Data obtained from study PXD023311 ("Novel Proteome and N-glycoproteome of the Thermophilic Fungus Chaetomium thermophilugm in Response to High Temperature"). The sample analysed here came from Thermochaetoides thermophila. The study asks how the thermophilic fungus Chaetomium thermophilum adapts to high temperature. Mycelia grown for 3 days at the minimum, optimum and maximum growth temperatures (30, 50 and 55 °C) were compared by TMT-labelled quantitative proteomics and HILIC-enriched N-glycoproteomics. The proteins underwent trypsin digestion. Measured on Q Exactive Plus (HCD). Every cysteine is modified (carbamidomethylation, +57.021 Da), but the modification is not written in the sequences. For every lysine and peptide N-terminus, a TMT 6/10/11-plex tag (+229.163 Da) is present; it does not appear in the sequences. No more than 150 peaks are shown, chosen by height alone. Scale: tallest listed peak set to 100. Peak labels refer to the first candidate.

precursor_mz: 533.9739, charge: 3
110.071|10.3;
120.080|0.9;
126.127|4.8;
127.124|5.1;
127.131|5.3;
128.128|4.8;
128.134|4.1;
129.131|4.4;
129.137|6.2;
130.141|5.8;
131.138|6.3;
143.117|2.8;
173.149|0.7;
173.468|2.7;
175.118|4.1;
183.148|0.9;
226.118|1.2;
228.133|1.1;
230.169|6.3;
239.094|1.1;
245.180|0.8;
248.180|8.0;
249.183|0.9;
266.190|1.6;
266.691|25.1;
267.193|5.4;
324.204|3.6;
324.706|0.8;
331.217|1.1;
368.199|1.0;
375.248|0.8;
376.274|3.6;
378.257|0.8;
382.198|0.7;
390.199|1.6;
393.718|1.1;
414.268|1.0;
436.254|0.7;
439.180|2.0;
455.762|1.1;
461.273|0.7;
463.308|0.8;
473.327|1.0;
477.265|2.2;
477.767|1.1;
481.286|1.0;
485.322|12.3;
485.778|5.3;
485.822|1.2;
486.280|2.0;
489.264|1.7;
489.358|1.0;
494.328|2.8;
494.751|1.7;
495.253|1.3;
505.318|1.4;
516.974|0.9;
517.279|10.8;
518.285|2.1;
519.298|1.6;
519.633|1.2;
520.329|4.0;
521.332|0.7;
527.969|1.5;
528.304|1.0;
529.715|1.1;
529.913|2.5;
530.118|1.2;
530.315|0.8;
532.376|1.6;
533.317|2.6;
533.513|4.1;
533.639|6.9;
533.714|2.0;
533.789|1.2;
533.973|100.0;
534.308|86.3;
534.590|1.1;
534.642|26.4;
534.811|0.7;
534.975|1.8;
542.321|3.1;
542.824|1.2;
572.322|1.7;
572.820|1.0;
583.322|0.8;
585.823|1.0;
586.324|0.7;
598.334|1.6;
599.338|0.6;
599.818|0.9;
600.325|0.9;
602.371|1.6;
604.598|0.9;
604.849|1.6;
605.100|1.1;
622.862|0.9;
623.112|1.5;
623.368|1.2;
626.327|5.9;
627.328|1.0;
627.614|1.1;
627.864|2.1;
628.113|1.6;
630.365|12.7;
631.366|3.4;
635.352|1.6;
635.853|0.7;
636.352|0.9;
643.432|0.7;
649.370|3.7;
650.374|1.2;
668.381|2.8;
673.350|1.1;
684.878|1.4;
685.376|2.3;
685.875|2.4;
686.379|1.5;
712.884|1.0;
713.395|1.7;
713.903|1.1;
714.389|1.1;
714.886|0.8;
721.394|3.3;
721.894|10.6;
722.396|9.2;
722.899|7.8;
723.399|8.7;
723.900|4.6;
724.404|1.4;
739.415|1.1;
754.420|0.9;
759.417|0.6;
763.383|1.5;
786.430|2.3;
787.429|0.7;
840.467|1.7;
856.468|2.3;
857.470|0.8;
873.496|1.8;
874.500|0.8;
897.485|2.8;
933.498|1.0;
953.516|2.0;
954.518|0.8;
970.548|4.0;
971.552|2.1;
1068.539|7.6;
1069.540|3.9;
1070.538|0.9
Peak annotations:
y_1 +R: 175.118
y_2²⁺ +K: 266.691
y_3²⁺ +D: 324.204
y_5 +PE: 873.496
y_6 +P: 970.548
y_6²⁺: 485.778
y_7²⁺ +I: 542.321
y_9²⁺ +GE: 635.352
b_1 +T: 331.217
b_3 +GE: 517.279
b_4 +I: 630.365
b_7 +PPE: 953.516
b_8 +D: 1068.539
b_9²⁺ +K: 713.395
y_4-NH3: 759.417
y_5-NH3: 856.468
y_6-NH3²⁺: 477.265
a_4: 602.371
p-H2O³⁺: 527.969
p³⁺: 533.973
int(PPED): 439.180
tag ion: 230.169
tag reporter: 126.127
tag reporter: 127.124
tag reporter: 127.131
tag reporter: 128.128
tag reporter: 128.134
tag reporter: 129.131
tag reporter: 129.137
tag reporter: 130.141
tag reporter: 131.138
y_2²⁺ M+1: 267.193
y_3²⁺ M+1: 324.706
y_6-NH3²⁺ M+1: 477.767
y_6²⁺ M+1: 486.280
b_3 M+1: 518.285
p-H2O³⁺ M+1: 528.304
p³⁺ M+1: 534.308
p³⁺ M+2: 534.642
p³⁺ M+3: 534.975
y_7²⁺ M+1: 542.824
b_4 M+1: 631.366
y_9²⁺ M+1: 635.853
y_9²⁺ M+2: 636.352
b_9²⁺ M+1: 713.903
y_5-NH3 M+1: 857.470
y_5 M+1: 874.500
b_7 M+1: 954.518
y_6 M+1: 971.552
b_8 M+1: 1069.540
b_8 M+2: 1070.538
Proposed peptides: {"TGEIPPEDKR": "99%"}
Modified residues: only the fixed ones
Theoretical neutral mass: 1598.9034 Da
Matched intensity: 65%
Backbone bonds with an ion: 7 of 9
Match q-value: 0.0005
Taxon: Chaetomium thermophilum
Looks chimeric with: CVHHPGAPIFHEGSK (4+), giving y_1 376.274, y_2 463.308, b_2 489.264, y_3 520.329, b_3 626.327, y_4 649.370, b_4 763.383, y_5 786.430, y_6 933.498